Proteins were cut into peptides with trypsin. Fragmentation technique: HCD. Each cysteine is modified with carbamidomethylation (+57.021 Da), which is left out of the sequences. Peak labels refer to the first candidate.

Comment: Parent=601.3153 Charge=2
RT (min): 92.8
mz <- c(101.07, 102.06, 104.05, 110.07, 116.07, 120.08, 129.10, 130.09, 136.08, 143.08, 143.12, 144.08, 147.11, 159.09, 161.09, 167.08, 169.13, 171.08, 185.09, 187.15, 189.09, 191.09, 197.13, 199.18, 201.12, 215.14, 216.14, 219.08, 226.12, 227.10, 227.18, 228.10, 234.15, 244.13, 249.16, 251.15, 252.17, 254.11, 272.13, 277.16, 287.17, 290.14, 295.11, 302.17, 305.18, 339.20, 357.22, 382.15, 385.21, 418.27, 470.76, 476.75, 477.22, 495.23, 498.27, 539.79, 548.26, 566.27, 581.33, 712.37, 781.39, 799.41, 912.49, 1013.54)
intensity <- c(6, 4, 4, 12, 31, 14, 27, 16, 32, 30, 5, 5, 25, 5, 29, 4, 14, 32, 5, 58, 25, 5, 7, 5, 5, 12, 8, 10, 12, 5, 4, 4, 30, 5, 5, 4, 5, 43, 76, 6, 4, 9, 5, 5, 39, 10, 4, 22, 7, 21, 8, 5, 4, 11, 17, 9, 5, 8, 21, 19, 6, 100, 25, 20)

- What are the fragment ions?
  147.11 -> y1 +K; 234.15 -> y2 +S; 305.18 -> y3 +A; 418.27 -> y4 +L; 581.33 -> y5 +Y; 712.37 -> y6 +M; 799.41 -> y7 +S; 912.49 -> y8 +I; 1013.54 -> y9 +T; 189.09 -> b2 +ST; 290.14 -> b3 +T; 129.10 -> y1-H2O; 130.09 -> y1-NH3; 216.14 -> y2-H2O; 287.17 -> y3-H2O; 781.39 -> y7-H2O; 498.27 -> y9-H2O(2+); 171.08 -> b2-H2O; 272.13 -> b3-H2O; 385.21 -> b4-H2O; 161.09 -> a2; 187.15 -> int. TI-CO; 191.09 -> int. SM-CO; 197.13 -> int. TI-H2O; 201.12 -> int. IS; 215.14 -> int. TI; 219.08 -> int. SM; 249.16 -> int. YL-CO; 277.16 -> int. YL; 295.11 -> int. MY; 302.17 -> int. TIS; 382.15 -> int. SMY; 495.23 -> int. ISMY; 104.05 -> M immonium; 136.08 -> Y immonium

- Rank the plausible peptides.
  #1 STTISMYLASK (prob. 99%)